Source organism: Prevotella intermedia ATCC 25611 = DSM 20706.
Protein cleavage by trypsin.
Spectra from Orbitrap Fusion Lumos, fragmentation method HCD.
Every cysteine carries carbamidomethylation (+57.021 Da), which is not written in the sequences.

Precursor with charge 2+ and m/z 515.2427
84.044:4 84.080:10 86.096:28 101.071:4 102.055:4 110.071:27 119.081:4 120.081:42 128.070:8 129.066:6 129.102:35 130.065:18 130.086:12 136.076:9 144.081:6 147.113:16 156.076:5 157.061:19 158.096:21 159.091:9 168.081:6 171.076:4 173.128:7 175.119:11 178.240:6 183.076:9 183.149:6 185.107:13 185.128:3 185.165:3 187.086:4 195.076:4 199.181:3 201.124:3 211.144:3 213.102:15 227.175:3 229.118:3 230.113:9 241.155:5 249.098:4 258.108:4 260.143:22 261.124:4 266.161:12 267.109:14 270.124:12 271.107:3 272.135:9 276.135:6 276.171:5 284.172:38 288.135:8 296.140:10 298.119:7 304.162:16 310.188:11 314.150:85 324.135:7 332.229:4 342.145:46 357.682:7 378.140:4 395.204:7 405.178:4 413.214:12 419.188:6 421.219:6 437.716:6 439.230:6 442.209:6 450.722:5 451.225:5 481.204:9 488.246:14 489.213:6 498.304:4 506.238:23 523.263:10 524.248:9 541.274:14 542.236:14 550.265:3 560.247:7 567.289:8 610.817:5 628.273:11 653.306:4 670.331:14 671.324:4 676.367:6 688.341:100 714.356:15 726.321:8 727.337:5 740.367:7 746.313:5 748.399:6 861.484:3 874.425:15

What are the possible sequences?
* [Delta:H(2)C(2)]-EWFQEHK, probable

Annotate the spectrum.
688.341 [y5], 314.150 [a2], 342.145 [b2], 120.081 [Imm-F], 284.172 [y2], 129.102 [y1-H2O], 110.071 [Imm-H], 506.238 [p-H2O++], 147.113 [y1], 874.425 [y6], 670.331 [y5-H2O], 541.274 [y4], 542.236 [internal FQEH], 267.109 [internal EH], 413.214 [y3], 130.086 [y1-NH3], 266.161 [y2-H2O], 84.080 [Imm-K-NH3], 523.263 [y4-H2O], 524.248 [y4-NH3], 159.091 [Imm-W], 230.113 [internal QE-CO], 128.070 [a1], 324.135 [b2-H2O], 395.204 [y3-H2O], 437.716 [y6++], 276.135 [internal FQ], 489.213 [b3], 746.313 [b5], 405.178 [internal FQE], 102.055 [Imm-E], 258.108 [internal QE], 249.098 [internal EH-H2O], 101.071 [Imm-Q], 84.044 [Imm-E-H2O]

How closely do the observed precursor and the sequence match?
We calculate m/z 515.2431, so the error is -0.7 ppm.